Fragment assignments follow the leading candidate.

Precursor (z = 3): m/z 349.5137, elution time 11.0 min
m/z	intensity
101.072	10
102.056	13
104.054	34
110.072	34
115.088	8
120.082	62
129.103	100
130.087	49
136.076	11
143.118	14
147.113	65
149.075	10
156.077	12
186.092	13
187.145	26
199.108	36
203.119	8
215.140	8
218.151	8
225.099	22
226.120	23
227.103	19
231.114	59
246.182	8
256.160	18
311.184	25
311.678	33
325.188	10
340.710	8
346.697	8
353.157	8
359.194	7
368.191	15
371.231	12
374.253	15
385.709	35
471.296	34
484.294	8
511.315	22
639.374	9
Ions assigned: y1 147.113 | y3 374.253 | y4 511.315 | y4(2+) 256.160 | y5 639.374 | y6(2+) 385.709 | y1-18 129.103 | y1-17 130.087 | y5-17(2+) 311.678 | a1 102.056 | imm Q 101.072 | imm M 104.054 | imm H 110.072 | imm F 120.082
Leading candidate: EFMQHARK, probability 0.98
Mods: none; Elemental formula: C45H71N15O12S; Theoretical neutral mass: 1045.5127 Da; Bond coverage: 5 of 7; Residues whose order the peaks leave open: E1-F2, A6-R7

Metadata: Source organism: Homo sapiens. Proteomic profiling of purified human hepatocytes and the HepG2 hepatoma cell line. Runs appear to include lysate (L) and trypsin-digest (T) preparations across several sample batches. Recorded for this sample: method: Q Exactive, LC-MS/MS. Enzyme: trypsin. Acquired with HCD fragmentation.